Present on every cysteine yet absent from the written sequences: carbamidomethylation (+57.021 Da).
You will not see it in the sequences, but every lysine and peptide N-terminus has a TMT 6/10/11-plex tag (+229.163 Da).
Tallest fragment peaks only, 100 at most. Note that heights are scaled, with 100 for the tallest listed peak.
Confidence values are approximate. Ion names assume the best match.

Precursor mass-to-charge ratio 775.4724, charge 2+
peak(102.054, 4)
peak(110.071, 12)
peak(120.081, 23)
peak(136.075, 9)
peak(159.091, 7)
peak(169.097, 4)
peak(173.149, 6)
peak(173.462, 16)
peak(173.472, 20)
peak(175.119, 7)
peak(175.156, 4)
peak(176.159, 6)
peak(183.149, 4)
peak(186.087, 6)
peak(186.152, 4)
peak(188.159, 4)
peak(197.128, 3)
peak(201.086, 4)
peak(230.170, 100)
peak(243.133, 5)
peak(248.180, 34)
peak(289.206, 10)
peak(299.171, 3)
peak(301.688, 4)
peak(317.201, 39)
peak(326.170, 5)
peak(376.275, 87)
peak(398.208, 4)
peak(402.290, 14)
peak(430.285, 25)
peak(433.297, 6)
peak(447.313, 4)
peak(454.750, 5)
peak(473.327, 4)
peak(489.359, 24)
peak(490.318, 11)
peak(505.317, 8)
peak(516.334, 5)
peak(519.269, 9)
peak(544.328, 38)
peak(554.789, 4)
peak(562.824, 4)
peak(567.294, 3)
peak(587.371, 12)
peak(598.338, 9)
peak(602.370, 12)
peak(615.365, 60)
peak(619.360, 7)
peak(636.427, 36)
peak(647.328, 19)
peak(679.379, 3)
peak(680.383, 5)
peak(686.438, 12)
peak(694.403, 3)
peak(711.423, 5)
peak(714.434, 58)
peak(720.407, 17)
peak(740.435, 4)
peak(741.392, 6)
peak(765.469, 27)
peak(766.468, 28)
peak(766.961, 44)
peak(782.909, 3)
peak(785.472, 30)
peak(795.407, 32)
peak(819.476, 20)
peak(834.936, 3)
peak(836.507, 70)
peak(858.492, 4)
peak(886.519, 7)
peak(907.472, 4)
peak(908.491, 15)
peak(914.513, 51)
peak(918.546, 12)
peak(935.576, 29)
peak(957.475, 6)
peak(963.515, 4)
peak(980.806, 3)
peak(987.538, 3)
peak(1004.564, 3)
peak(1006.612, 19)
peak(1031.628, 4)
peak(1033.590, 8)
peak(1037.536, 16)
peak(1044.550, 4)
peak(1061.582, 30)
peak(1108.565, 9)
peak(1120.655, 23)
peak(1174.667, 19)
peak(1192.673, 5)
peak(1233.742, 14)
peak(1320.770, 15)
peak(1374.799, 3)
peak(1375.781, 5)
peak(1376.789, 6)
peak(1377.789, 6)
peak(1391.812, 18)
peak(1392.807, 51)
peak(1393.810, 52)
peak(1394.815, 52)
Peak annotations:
ion	m/z
imm(E)	102.05
imm(F)	120.08
NA internal	186.09
AE internal	201.09
cleaved tag	230.17
a1	289.21
LNA internal	299.17
b1	317.20
y1	376.28
a2	402.29
b2	430.29
y2	489.36
a3	516.33
b3	544.33
a4	587.37
b4-NH3	598.34
b4	615.37
y3	636.43
a5	686.44
b5	714.43
y4	765.47
p-H2O²⁺	766.47
p-NH3²⁺	766.96
b6	785.47
y5-NH3	819.48
y5	836.51
a7	886.52
b7	914.51
y6-NH3	918.55
y6	935.58
y7	1006.61
a8	1033.59
b8-NH3	1044.55
b8	1061.58
y8	1120.66
b9	1174.67
y9	1233.74
Best match: SLNAVAEFIK [0.99]
Mods: only the fixed ones
Calculated mass: 1548.9281 Da
Share of listed intensity explained: 62%
Bonds covered: 9 of 9
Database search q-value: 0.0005
Source protein: Histone deacetylase-like protein (CTHT_0004190, G0RZU2)
Protein positions: 22-31
Precursor neutral mass: 1548.930 Da
Order not fixed by the main ion series: none

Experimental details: The analysed material came from Thermochaetoides thermophila. Recorded for this sample: strain: CGMCC 3.17990; material: mycelium; medium: CCM medium; time: 3 days growth; temperature: 30, 50 and 55 °C mixed in one TMT set; fraction: 16. Digestion enzyme: trypsin. Instrument used: Q Exactive Plus. Fragmentation used: HCD.